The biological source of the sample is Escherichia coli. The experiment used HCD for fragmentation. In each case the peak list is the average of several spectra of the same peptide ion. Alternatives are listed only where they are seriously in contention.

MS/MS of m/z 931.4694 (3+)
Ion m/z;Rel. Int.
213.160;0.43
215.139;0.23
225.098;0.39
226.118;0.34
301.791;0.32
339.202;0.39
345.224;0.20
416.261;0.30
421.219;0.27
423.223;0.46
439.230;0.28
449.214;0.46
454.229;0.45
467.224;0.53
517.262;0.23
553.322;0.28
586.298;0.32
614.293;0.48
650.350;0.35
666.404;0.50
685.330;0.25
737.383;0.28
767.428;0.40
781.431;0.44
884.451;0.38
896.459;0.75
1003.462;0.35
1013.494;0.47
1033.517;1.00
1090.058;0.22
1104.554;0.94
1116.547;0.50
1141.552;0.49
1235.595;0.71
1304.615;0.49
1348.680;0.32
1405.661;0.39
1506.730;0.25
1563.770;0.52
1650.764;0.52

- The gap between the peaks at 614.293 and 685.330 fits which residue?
  The observed gap, 71.037, agrees with the residue mass of alanine (A), 71.037.

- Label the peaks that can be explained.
  345.224 = y3, 416.261 = y4, 553.322 = y5, 666.404 = y6, 781.431 = y7, 896.459 = y8, 1033.517 = y9, 517.262 = y9^2, 1104.554 = y10, 1235.595 = y11, 1348.680 = y12, 1563.770 = y15, 1090.058 = y21^2, 467.224 = b4, 614.293 = b5, 685.330 = b6, 1003.462 = b9, 1116.547 = b10, 449.214 = b4-H2O, 215.139 = a2, 439.230 = a4, 586.298 = a5, 225.098 = SH internal

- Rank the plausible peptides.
  1. ELSHFANGFLIGSALMAHDDLHAAVR, probability 0.99

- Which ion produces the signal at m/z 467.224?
  The signal at m/z 467.224 corresponds to b4, namely the first 4 residues (ELSH), charge 1+.

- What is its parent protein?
  Tryptophan biosynthesis protein TrpCF (trpC, P00909), residues 226 to 251.

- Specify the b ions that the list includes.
  b4, b5, b6, b9 and b10.